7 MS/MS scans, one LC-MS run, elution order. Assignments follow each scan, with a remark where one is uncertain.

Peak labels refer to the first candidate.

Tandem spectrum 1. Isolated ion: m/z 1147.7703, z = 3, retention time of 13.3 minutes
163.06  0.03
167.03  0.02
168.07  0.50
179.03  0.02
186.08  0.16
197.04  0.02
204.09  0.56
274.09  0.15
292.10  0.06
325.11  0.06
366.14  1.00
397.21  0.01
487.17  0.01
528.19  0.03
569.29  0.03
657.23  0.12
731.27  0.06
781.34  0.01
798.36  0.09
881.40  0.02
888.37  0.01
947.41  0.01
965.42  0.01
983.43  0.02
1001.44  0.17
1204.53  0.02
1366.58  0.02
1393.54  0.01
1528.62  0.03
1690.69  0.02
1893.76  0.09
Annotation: oxonium HexNAc-2H2O = 168.07, oxonium HexNAc-H2O = 186.08, oxonium HexNAc = 204.09, oxonium NeuAc-H2O = 274.09, oxonium NeuAc = 292.10, oxonium HexHexNAc = 366.14, y3 = 397.21, oxonium Hex2HexNAc = 528.19, y5 = 569.29, oxonium HexHexNAcNeuAc = 657.23, Y0 = 798.36, Y1 = 1001.44, Y2 = 1204.53, Y3 = 1366.58, Y4 = 1528.62, Y5 = 1690.69
Putative peptide: N[+2641.9258]DTASYK via the M+1 peak (strong)
PTMs: an N-glycan of composition HexNAc4Hex5Fuc1NeuAc3 on N1
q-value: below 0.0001
Precursor neutral mass: 3440.289 Da (M+1 peak)

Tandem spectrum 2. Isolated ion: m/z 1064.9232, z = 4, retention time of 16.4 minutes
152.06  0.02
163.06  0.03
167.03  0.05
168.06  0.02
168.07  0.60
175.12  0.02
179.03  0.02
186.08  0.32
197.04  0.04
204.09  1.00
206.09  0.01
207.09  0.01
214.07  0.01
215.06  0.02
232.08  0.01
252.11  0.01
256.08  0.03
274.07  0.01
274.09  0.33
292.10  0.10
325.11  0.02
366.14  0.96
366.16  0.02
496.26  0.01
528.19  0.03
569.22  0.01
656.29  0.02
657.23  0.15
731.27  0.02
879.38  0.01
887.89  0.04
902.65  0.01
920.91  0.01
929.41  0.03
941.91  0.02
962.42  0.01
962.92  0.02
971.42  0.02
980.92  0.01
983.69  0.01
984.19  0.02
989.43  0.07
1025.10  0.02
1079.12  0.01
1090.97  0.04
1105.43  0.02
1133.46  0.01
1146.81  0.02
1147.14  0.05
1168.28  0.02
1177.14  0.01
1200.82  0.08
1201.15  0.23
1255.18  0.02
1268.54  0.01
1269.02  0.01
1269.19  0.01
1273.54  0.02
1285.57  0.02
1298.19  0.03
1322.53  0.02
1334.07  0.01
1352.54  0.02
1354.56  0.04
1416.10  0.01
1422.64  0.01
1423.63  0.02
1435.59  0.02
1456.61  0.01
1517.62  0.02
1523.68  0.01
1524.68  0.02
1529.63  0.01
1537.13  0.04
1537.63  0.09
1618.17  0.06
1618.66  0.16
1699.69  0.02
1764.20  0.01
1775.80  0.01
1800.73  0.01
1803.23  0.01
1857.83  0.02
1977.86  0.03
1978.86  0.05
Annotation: oxonium HexNAc-2H2O = 168.07, y1 = 175.12, oxonium HexNAc-H2O = 186.08, oxonium HexNAc = 204.09, b2 = 252.11, oxonium NeuAc-H2O = 274.09, oxonium NeuAc = 292.10, oxonium HexHexNAc = 366.14, y4 = 496.26, oxonium Hex2HexNAc = 528.19, y5 = 656.29, oxonium HexHexNAcNeuAc = 657.23, Y0^2 = 887.89, Y1^2 = 989.43, Y2^2 = 1090.97, y11-17 = 1268.54, y11 = 1285.57, Y5^2 = 1334.07, y12 = 1422.64, y12 13C = 1423.63, y13 = 1523.68, y13 13C = 1524.68, Y1 = 1977.86, Y1 13C = 1978.86
Putative peptide: N[+2481.8886]HTHGAC[+57.0215]LVEC[+57.0215]PSHR (strong)
PTMs: an N-glycan of composition HexNAc6Hex6NeuAc1 on N1, carbamidomethylation on C7 and carbamidomethylation on C11
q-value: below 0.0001
Precursor neutral mass: 4255.664 Da

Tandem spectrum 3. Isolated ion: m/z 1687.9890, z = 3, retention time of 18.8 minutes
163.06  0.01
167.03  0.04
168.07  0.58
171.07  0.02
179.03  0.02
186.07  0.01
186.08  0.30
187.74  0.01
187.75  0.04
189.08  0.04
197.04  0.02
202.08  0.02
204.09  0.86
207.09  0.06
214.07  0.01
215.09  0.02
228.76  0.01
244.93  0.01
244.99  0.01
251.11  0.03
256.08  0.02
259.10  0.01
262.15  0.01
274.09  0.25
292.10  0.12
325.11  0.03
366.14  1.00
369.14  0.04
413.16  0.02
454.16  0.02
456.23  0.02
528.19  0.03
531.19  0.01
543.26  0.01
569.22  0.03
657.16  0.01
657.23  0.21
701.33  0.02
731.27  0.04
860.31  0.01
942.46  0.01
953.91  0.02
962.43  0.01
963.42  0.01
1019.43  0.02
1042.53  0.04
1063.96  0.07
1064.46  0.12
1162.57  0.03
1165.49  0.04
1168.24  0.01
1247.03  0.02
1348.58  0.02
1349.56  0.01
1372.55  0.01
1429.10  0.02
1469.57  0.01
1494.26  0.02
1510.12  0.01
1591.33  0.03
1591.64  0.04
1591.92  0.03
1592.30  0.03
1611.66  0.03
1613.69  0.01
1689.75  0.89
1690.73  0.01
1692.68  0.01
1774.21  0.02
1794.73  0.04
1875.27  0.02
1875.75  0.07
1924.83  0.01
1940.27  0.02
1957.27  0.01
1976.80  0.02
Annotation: oxonium HexNAc-2H2O = 168.07, oxonium HexNAc-H2O = 186.08, b2 = 202.08, oxonium HexNAc = 204.09, b3 = 259.10, y2 = 262.15, oxonium NeuAc-H2O = 274.09, oxonium NeuAc = 292.10, oxonium HexHexNAc = 366.14, y4 = 456.23, oxonium Hex2HexNAc = 528.19, y5 = 543.26, oxonium HexHexNAcNeuAc = 657.23, y7 = 701.33, Y0^2 = 962.43, Y1^2 = 1063.96, Y1^2 13C = 1064.46, Y2^2 = 1165.49
Putative peptide: NSGLYTC[+57.0215]QAN[+3138.1162]NSASGHSR (strong)
PTMs: carbamidomethylation on C7 and an N-glycan of composition HexNAc7Hex7NeuAc2 on N10
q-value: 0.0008
Precursor neutral mass: 5060.945 Da

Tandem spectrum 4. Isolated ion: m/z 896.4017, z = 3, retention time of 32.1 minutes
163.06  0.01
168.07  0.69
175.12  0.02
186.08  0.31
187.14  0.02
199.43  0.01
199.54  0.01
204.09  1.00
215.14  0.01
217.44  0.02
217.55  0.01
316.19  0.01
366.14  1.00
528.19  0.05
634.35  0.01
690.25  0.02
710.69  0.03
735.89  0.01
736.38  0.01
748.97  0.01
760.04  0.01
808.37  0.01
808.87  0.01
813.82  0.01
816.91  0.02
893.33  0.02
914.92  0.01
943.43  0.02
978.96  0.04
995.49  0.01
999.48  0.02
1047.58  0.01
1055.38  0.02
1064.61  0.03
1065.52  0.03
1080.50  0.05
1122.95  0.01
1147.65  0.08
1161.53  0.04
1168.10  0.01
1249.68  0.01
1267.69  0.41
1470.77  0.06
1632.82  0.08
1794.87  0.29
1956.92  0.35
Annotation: oxonium HexNAc-2H2O = 168.07, y1 = 175.12, oxonium HexNAc-H2O = 186.08, a2 = 187.14, oxonium HexNAc = 204.09, b2 = 215.14, b3 = 316.19, oxonium HexHexNAc = 366.14, oxonium Hex2HexNAc = 528.19, Y1^2 = 634.35, Y2^2 = 735.89, Y3^2 = 816.91, Y5^2 = 978.96, Y0 = 1064.61, Y1 = 1267.69, Y2 = 1470.77, Y3 = 1632.82, Y4 = 1794.87, Y5 = 1956.92
Putative peptide: TLTLFN[+1622.5816]VTR (strong)
PTMs: an N-glycan of composition HexNAc4Hex5 on N6
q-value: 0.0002
Precursor neutral mass: 2686.183 Da

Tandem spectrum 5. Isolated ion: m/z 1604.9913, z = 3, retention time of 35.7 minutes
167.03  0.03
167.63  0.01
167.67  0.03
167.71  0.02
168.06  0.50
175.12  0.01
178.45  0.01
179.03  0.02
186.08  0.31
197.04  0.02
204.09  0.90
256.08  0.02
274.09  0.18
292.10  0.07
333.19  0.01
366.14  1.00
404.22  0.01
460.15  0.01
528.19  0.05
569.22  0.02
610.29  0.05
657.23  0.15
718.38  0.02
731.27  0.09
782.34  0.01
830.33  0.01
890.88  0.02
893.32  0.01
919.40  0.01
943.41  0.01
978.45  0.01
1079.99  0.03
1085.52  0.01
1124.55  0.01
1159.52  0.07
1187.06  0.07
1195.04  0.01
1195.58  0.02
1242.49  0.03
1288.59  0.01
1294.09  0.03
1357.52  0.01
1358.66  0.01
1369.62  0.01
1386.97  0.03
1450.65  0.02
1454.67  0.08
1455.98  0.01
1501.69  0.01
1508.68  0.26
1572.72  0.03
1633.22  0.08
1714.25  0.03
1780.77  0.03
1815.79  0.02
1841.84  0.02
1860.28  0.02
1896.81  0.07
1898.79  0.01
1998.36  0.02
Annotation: oxonium HexNAc-2H2O = 168.06, y1 = 175.12, oxonium HexNAc-H2O = 186.08, oxonium HexNAc = 204.09, oxonium NeuAc-H2O = 274.09, oxonium NeuAc = 292.10, y3 = 333.19, oxonium HexHexNAc = 366.14, y4 = 404.22, oxonium Hex2HexNAc = 528.19, oxonium HexHexNAcNeuAc = 657.23, y7 = 718.38, y18^2 = 978.45, Y0^2 = 1085.52, y10 = 1124.55, Y1^2 = 1187.06, y11 = 1195.58, Y2^2 = 1288.59, Y3^2 = 1369.62, Y4^2 = 1450.65
Putative peptide: ITPNNN[+2641.8881]GTYAC[+57.0215]FVSNLATGR via the M+1 peak (strong)
PTMs: an N-glycan of composition HexNAc2Hex12NeuAc1 on N6 and carbamidomethylation on C11
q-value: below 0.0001
Precursor neutral mass: 4811.952 Da (M+1 peak)

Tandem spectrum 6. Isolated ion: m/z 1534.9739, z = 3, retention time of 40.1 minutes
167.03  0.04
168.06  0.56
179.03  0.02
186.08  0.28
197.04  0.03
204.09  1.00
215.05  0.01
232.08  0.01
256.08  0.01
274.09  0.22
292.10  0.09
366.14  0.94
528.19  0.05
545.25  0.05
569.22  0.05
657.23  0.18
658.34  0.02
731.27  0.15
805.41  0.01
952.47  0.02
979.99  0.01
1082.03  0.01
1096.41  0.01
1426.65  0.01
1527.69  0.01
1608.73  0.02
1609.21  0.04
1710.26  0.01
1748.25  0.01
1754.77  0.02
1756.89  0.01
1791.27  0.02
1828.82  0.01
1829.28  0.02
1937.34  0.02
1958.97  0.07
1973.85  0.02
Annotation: none
Putative peptide: unidentified
Precursor neutral mass: 4601.900 Da

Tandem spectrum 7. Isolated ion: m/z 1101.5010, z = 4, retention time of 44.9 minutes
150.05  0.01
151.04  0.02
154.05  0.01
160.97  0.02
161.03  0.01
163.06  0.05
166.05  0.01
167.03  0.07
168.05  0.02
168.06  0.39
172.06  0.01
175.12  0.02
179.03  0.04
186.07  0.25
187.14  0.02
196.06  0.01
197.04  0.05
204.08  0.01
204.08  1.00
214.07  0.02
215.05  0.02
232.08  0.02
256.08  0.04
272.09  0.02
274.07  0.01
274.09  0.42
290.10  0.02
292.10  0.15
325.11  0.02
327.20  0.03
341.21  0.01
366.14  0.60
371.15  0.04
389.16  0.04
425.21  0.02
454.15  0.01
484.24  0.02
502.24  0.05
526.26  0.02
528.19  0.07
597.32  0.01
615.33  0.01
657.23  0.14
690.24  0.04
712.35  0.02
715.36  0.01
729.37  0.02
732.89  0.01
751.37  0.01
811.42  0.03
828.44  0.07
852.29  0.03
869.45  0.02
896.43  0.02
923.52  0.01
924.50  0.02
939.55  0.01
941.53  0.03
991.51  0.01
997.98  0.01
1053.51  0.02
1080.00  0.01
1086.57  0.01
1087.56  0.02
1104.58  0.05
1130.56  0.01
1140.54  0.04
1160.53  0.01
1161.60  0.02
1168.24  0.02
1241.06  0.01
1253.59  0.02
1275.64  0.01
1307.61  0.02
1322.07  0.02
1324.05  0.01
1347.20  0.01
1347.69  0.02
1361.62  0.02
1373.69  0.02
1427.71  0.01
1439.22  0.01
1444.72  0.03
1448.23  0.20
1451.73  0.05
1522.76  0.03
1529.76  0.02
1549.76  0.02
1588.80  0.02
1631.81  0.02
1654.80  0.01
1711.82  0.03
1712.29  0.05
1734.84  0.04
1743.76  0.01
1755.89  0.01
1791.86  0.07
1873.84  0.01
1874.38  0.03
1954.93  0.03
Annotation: oxonium HexNAc-2H2O = 168.06, y1 = 175.12, oxonium HexNAc-H2O = 186.07, oxonium HexNAc = 204.08, b3-18 = 272.09, oxonium NeuAc-H2O = 274.09, b3 = 290.10, oxonium NeuAc = 292.10, LNV internal = 327.20, ILN internal = 341.21, oxonium HexHexNAc = 366.14, b4-18 = 371.15, b4 = 389.16, y3 = 425.21, b5-18 = 484.24, b5 = 502.24, y4 = 526.26, oxonium Hex2HexNAc = 528.19, b6-18 = 597.32, b6 = 615.33, oxonium HexHexNAcNeuAc = 657.23, b7-17 = 712.35, b7 = 729.37, b8-17 = 811.42, b8 = 828.44, b9-18 = 923.52, b9-17 = 924.50, b9 = 941.53, b10-18 = 1086.57, b10-17 = 1087.56, b10 = 1104.58, b11 = 1161.60, b13 = 1373.69, b14 = 1444.72, Y1^2 = 1448.23, Y2^2 = 1549.76, Y4^2 = 1711.82, b17 = 1755.89
Putative peptide: SDSVILNVLYGPDAPTISPLN[+1710.5977]TSYR (strong)
PTMs: an N-glycan of composition HexNAc3Hex5NeuAc1 on N21
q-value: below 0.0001
Precursor neutral mass: 4401.975 Da

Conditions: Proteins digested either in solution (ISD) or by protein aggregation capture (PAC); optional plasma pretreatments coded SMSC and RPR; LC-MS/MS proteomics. The digest was prepared with trypsin. Fragmentation type: HCD.